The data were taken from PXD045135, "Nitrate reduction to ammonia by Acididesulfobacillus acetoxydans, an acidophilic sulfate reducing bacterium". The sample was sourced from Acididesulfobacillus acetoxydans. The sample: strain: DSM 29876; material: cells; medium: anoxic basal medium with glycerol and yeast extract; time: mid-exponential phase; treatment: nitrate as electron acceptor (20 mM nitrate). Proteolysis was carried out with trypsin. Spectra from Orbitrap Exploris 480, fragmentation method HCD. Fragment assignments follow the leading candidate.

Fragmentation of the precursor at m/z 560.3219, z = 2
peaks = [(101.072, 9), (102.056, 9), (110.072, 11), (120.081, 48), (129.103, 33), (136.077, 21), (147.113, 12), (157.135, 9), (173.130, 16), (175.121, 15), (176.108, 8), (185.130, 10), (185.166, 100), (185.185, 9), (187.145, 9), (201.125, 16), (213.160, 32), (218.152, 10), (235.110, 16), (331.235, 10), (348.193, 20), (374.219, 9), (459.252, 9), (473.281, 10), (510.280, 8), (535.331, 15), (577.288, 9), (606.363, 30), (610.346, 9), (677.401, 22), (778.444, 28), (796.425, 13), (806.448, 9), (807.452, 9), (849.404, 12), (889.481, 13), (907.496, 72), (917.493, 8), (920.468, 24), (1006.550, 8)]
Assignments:
y(1) +K	147.113
y(2) +A	218.152
y(3) +L	331.235
y(5) +GF	535.331
y(6) +A	606.363
y(7) +A	677.401
y(8) +T	778.444
y(9) +E	907.496
y(10) +V	1006.550
b(2) +LV	213.160
y(1)-18	129.103
y(2)-17	201.125
y(9)-18	889.481
a(2)	185.166
internal LA-28	157.135
internal LA	185.130
E immonium	102.056
F immonium	120.081
Suggested sequence: LVETAAGFLAK
Assignment confidence: high, 90%
Modified residues: none; Elemental formula: C52H86N12O15; Monoisotopic mass: 1118.6336 Da; Mass error: -3.8 ppm; Matched intensity: 65%; Protein: Stage V sporulation protein T (DEACI_0532, A0A8S0W1U2); Protein positions: 173-183; Observed mass: 1118.629 Da; Residues whose order the peaks leave open: G7-F8